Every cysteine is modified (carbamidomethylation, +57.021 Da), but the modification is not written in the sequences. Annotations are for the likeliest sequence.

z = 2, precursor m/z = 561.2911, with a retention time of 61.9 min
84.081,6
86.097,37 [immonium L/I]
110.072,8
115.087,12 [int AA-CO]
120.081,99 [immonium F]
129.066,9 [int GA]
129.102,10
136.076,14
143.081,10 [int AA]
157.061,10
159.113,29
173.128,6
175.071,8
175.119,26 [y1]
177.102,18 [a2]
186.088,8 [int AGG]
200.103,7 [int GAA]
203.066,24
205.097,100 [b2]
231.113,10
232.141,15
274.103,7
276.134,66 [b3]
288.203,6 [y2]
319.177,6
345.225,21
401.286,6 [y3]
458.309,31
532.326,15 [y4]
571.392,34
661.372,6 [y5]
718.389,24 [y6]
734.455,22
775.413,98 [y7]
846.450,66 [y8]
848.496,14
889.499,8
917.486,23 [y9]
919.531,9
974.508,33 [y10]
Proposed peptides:
1) FGAAGGEMLIR | 0.99
Calculated mass: 1120.5699 Da; Intensity explained: 69%; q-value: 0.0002; Precursor neutral mass: 1120.568 Da
Likely also present: SDANYLIIGR (2+, m/z 561.30): 203.066 -> b2 | 232.141 -> y2 | 274.103 -> b3 | 345.225 -> y3 | 458.309 -> y4 | 571.392 -> y5 | 734.455 -> y6 | 848.496 -> y7 | 919.531 -> y8

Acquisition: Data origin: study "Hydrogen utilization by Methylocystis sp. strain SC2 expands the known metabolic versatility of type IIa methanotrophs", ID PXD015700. The origin of the sample is Methylocystis hydrogenophila. Recorded for this sample: strain: SC2; material: cells. The peptides come from proteins digested with trypsin. Source instrument: Q Exactive.